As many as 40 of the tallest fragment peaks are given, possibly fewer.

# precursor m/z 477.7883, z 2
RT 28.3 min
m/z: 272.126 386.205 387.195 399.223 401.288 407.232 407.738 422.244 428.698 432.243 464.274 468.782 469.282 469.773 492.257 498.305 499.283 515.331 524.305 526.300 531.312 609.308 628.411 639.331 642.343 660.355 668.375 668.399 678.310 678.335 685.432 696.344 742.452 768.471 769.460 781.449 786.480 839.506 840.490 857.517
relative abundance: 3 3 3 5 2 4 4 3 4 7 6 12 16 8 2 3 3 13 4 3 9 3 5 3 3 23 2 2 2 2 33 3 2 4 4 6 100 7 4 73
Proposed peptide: PATGLNILR
Confidence: 0.90
Close rivals: n/a
Modifications: none
Intensity explained: 66%
Fragment assignments:
- int. TGLN, 386.205
- y3, 401.288
- precursor-18^2, 468.782
- y4-17, 498.305
- y4, 515.331
- y5, 628.411
- y6, 685.432
- y7-18, 768.471
- y7-17, 769.460
- y7, 786.480
- y8-18, 839.506
- y8-17, 840.490
- y8, 857.517

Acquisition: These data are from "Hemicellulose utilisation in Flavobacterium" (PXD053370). The sample comes from Flavobacterium sp. F52. The sample: strain: DSM2064 (UW101); material: whole cells; medium: minimal A medium with xyloglucan. Proteins were cut into peptides with trypsin. Run on Orbitrap Fusion.